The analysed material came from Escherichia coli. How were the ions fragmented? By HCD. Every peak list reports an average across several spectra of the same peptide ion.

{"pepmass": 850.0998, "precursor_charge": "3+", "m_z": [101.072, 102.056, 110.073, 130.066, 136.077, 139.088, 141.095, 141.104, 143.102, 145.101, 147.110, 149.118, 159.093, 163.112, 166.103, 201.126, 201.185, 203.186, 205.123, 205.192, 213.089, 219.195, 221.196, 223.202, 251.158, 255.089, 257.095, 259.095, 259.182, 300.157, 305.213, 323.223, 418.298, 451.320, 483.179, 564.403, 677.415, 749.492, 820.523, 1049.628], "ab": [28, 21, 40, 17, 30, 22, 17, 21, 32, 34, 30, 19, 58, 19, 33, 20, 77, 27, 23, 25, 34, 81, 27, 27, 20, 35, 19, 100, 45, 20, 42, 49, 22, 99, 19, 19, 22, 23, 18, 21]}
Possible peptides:
- (itraq8)-IADYDAELWQAMEQEK(itraq8) 60%
Peak labels: {"451.320": "y1", "418.298": "b1", "101.072": "imm(Q)", "102.056": "imm(E)", "136.077": "imm(Y)", "159.093": "imm(W)", "305.213": "whole tag"}